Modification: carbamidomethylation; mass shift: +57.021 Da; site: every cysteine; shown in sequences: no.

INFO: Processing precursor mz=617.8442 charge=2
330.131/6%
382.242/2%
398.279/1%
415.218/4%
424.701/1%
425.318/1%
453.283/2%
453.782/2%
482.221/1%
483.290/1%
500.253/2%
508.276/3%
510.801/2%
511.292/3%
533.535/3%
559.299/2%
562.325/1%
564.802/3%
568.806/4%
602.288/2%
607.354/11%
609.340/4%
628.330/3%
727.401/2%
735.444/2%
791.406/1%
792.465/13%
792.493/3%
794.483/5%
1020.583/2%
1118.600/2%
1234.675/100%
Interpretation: VDDIGKVGLYR
Reliability: 0.99
Other possibilities: none found
Theoretical neutral mass: 1233.6717 Da; Bonds covered: 6 of 10; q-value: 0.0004; Species: Caulobacter vibrioides
Fragment ions: 330.131 b3, 398.279 int(IGKV), 453.283 y8²⁺, 453.782 y8²⁺ M+1, 482.221 b5-H2O, 510.801 y9²⁺, 559.299 y10-H2O²⁺, 607.354 y5, 609.340 parent-NH3²⁺, 628.330 b6, 727.401 b7, 735.444 y6, 792.465 y7, 1020.583 y9, 1118.600 y10-NH3, 1234.675 parent

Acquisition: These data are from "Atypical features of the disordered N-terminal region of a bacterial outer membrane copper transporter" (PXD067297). The sample was sourced from Caulobacter vibrioides NA1000. Sample details: strain: NA1000; medium: PYE. Cleaved with trypsin. The data come from timsTOF Pro.